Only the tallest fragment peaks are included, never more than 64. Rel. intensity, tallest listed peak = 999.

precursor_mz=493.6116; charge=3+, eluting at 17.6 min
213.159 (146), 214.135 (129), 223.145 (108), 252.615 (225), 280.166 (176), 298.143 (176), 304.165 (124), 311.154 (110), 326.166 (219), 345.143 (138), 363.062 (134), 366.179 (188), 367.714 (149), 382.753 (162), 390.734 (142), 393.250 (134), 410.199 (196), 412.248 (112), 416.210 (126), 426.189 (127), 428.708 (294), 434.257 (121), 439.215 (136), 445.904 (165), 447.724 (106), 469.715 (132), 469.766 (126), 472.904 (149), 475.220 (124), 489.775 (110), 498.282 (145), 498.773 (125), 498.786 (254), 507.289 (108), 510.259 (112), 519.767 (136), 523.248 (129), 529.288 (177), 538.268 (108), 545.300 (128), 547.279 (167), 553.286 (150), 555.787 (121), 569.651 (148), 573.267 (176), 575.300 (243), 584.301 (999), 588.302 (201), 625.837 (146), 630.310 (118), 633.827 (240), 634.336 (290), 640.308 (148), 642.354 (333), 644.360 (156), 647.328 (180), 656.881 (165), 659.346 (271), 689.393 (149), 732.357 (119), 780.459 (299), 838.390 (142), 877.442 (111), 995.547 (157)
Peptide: VIVGDGGTGKTTFVK
Probability: 0.99
Mods: none
Chemical formula: C66H111N17O21
Theoretical neutral mass: 1477.8140 Da
Error: -0.7 ppm
Intensity explained: 26%
Specificity: one end was not made by the enzyme
Order not shown by the fragments: V1-I2, G7-T8, G9-T12, F13-K15
Matched peaks:
- 393.250: y3
- 780.459: y7
- 390.734: y7^2
- 469.766: y9^2
- 995.547: y10
- 498.282: y10^2
- 555.787: y11^2
- 584.301: y12^2
- 633.827: y13^2
- 213.159: b2
- 547.279: y11-NH3^2
- 575.300: y12-H2O^2

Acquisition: Endogenous peptides loaded on EvoTips; EvoSep One 30 samples-per-day method on a C18 Endurance column (15 cm), 44 min gradient; timsTOF Pro positive mode with TIMS and PASEF data-dependent acquisition, m/z 100-1700. Recorded on timsTOF Pro.